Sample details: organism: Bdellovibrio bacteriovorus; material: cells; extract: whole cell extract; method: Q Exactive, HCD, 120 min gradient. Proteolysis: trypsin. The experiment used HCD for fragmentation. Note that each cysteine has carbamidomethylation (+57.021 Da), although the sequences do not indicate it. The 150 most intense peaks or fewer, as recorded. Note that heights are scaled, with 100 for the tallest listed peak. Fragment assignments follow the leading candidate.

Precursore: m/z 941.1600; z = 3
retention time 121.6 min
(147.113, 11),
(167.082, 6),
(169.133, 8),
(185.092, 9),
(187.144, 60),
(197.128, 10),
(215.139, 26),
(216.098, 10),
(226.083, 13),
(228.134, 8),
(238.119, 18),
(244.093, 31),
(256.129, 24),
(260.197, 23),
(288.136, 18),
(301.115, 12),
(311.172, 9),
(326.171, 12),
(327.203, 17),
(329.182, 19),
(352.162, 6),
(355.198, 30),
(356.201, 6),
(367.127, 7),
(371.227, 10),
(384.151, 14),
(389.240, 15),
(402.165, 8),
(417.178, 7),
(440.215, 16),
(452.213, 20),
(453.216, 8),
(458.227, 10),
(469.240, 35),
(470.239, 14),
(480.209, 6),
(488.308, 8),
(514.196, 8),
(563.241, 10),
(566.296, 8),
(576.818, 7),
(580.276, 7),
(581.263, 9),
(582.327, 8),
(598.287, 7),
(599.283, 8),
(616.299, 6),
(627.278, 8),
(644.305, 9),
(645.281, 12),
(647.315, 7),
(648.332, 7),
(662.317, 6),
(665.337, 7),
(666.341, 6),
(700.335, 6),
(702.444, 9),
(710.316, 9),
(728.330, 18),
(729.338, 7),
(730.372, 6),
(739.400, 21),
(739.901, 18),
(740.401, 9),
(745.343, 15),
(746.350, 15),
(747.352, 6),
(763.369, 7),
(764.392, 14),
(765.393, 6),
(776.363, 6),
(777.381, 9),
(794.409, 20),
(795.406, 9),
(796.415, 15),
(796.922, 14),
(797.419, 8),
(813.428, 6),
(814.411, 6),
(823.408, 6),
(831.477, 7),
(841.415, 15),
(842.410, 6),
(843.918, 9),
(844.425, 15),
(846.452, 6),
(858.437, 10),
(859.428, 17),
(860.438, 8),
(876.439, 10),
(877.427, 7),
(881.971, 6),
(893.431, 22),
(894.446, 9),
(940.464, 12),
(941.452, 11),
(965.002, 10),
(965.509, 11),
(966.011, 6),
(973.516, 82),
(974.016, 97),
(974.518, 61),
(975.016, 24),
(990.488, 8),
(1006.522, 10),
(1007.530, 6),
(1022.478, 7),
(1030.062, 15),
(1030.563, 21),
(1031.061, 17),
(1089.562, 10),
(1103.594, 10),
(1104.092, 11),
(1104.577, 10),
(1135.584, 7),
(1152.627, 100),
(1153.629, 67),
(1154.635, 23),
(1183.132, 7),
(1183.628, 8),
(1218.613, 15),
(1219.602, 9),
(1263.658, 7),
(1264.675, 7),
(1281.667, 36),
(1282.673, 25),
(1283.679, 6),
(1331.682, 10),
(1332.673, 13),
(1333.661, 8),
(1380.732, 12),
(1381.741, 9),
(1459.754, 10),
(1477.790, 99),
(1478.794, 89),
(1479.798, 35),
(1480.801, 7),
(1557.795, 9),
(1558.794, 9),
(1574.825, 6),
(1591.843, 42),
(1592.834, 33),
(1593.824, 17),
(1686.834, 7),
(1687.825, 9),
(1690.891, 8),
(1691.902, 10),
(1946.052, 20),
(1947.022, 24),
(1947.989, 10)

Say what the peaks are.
{"147.113": "y1", "167.082": "PS-H2O internal", "185.092": "PS internal", "187.144": "a2", "197.128": "b2-H2O", "215.139": "b2", "216.098": "NE-CO internal", "226.083": "NE-H2O internal", "228.134": "LN internal", "238.119": "PSA-H2O internal", "244.093": "NE internal", "256.129": "PSA internal", "260.197": "y2", "301.115": "NEG internal", "311.172": "b3-H2O", "326.171": "PVE internal", "329.182": "b3", "355.198": "PSAV internal", "356.201": "PSAV internal 13C", "371.227": "y3-H2O", "389.240": "y3", "402.165": "NEGT internal", "440.215": "b4-H2O", "458.227": "b4", "469.240": "PSAVN internal", "470.239": "PSAVN internal 13C", "488.308": "y4", "566.296": "PSAVNP internal", "576.818": "y10^2+", "598.287": "b6-H2O", "616.299": "b6", "647.315": "PVEPSH internal", "702.444": "y6", "739.400": "y13^2+", "739.901": "y13^2+ 13C", "740.401": "y13^2+ 13C2", "745.343": "b7-H2O", "746.350": "b7-NH3", "747.352": "b7-NH3 13C", "763.369": "b7", "796.415": "y14^2+", "796.922": "y14^2+ 13C", "797.419": "y14^2+ 13C2", "831.477": "y7", "858.437": "b8-H2O", "859.428": "b8-NH3", "860.438": "b8-NH3 13C", "876.439": "b8", "965.002": "y18-NH3^2+", "965.509": "y18-NH3^2+ 13C", "966.011": "y18-NH3^2+ 13C2", "973.516": "b9", "974.518": "b9 13C", "1030.062": "y19^2+", "1030.563": "y19^2+ 13C", "1031.061": "y19^2+ 13C2", "1103.594": "y20^2+", "1104.092": "y20^2+ 13C", "1135.584": "y10-NH3", "1152.627": "y10", "1153.629": "y10 13C", "1154.635": "y10 13C2", "1263.658": "y11-H2O", "1281.667": "y11", "1282.673": "y11 13C", "1283.679": "y11 13C2", "1380.732": "y12", "1381.741": "y12 13C", "1459.754": "y13-H2O", "1477.790": "y13", "1478.794": "y13 13C", "1479.798": "y13 13C2", "1480.801": "y13 13C3", "1574.825": "y14-NH3", "1591.843": "y14", "1592.834": "y14 13C", "1593.824": "y14 13C2", "1690.891": "y15", "1691.902": "y15 13C", "1946.052": "y18"}

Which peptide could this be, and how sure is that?
TLNEGTFLPSAVNPVEPSHETLVEIK (prob. 0.99)

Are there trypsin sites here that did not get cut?
No missed sites.

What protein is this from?
Transport protein involved in the [Fe-S] cluster assembly (sufD, Q6MRA4, Bdellovibrio bacteriovorus), residues 51 to 76.

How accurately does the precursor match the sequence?
Error +1.3 ppm vs. calculated m/z 941.1588.